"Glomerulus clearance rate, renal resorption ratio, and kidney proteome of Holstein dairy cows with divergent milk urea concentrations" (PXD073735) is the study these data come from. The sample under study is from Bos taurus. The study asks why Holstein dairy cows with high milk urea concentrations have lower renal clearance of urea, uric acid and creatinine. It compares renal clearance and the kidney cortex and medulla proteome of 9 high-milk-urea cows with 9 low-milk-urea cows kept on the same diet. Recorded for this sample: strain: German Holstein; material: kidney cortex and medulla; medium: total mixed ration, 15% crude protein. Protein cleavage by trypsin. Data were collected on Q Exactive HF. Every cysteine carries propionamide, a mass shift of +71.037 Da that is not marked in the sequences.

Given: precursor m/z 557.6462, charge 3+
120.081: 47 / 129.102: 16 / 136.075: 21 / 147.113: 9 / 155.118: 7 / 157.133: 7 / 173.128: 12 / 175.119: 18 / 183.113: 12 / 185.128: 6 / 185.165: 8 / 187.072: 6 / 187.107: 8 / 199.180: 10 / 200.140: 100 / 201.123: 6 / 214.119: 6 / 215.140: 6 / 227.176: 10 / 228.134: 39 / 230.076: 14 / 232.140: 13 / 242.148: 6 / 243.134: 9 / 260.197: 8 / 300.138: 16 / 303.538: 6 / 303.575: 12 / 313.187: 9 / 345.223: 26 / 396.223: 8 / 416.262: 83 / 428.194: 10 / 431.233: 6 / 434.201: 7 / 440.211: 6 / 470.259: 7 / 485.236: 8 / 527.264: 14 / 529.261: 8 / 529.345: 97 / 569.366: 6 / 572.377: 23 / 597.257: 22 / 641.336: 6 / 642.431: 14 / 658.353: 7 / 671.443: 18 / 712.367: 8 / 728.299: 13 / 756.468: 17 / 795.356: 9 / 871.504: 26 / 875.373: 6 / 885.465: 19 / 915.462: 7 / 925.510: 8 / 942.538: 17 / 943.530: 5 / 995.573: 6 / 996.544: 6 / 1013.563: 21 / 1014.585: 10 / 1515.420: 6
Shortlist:
1) NIMSVLAADNLLAGLR: 99%
Elemental formula: C72H127N21O22S
Precursor mass error: -1.0 ppm
Intensity explained: 60%
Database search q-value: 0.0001
Organism: Bos taurus
Neutral mass: 1669.917 Da
Assignments: y1 (175.119), y3 (345.223), y4 (416.262), y5 (529.345), y6 (642.431), y7 (756.468), y8 (871.504), y9 (942.538), y10 (1013.563), b2 (228.134), b6 (658.353), b9 (915.462), y9-NH3 (925.510), y10-H2O (995.573), y10-NH3 (996.544), b4-H2O (428.194), b5-H2O (527.264), b6-NH3 (641.336), b7-NH3 (712.367), a2 (200.140), int(LA-CO) (157.133), int(LA) (185.128), int(AD) (187.072), int(SV) (187.107), int(LL-CO) (199.180), int(LL) (227.176), int(DN) (230.076), int(LAG) (242.148), int(IMSV) (431.233)